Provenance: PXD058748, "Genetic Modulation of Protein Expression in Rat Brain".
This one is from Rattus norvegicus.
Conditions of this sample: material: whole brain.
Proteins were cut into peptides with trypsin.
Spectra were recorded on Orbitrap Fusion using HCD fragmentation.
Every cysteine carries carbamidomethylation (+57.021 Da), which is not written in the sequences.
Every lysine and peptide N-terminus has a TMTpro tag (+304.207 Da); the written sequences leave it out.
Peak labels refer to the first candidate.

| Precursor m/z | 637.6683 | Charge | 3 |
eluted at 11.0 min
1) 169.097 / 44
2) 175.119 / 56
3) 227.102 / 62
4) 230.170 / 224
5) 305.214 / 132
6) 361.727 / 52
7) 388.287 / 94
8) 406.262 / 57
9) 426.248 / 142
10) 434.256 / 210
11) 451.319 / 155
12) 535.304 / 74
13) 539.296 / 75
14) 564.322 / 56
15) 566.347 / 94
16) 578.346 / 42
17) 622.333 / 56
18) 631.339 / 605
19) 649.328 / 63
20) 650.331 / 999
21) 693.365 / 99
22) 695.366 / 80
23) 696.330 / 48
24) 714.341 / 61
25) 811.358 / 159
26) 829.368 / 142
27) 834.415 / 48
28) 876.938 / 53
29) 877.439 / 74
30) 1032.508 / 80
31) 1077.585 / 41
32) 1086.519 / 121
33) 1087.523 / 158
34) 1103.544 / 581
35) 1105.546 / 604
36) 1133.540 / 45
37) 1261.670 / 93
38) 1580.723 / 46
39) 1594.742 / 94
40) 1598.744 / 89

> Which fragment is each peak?
int(PE) at 227.102; tag ion at 305.214; y(3)^2+ at 361.727; a(1) at 406.262; y(4)^2+ at 426.248; b(1) at 434.256; y(1) at 451.319; b(2) at 535.304; y(6)^2+ at 539.296; y(2) at 566.347; a(3) at 622.333; y(8)^2+ at 631.339; b(3) at 650.331; int(PSPEER) at 696.330; b(5) at 834.415; y(6) at 1077.585; y(8) at 1261.670

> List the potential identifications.
ETDPSPEERDK, confident, 99%

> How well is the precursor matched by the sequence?
From the calculated m/z, 637.6699, an error of -2.5 ppm follows.

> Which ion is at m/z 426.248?
The ion y(4)^2+ gives the peak at m/z 426.248; it corresponds to the last 4 residues (ERDK), charge 2+.

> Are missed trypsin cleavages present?
1, namely after R9.